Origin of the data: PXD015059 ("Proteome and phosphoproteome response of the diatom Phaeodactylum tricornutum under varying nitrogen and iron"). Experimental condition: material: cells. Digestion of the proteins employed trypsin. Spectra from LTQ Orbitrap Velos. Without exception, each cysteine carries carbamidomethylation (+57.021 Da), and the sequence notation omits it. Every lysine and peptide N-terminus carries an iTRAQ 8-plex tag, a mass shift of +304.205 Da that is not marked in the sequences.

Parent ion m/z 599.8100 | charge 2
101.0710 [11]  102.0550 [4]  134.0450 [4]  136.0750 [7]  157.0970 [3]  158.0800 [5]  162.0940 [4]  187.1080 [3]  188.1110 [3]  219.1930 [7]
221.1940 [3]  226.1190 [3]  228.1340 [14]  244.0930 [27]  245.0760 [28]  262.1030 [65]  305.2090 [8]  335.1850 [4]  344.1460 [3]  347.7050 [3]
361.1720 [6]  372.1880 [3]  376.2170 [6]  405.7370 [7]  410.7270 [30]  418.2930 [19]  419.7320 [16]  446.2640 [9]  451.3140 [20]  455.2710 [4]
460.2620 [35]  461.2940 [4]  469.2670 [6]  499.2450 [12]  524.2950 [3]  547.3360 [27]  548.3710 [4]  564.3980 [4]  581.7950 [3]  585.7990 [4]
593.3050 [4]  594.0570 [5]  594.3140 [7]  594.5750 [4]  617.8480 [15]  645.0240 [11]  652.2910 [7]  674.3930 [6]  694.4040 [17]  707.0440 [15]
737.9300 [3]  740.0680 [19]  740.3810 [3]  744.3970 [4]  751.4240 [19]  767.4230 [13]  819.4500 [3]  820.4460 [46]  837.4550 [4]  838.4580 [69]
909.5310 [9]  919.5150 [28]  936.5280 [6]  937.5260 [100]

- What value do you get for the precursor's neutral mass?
  Taking the proton mass 1.00728 off the m/z and then multiplying by 2 gives 1197.605 Da.

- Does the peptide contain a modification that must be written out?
  None.

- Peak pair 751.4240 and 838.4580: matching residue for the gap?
  A gap of 87.0340 fits serine (S), residue mass 87.0320.

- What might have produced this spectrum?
  LEFGSVQD [highly likely]

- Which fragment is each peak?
  Imm-Q = 101.0710 | Imm-E = 102.0550 | y1 = 134.0450 | int. SV = 187.1080 | int. VQ = 228.1340 | y2-H2O = 244.0930 | y2-NH3 = 245.0760 | y2 = 262.1030 | cleaved tag = 305.2090 | y3-NH3 = 344.1460 | y3 = 361.1720 | int. GSVQ = 372.1880 | b1 = 418.2930 | b2 = 547.3360 | y6 = 652.2910 | b3 = 694.4040 | b4 = 751.4240 | b5-H2O = 820.4460 | b5 = 838.4580 | a6 = 909.5310 | b6-H2O = 919.5150 | b6 = 937.5260

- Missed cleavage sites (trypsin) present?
  Count: 0.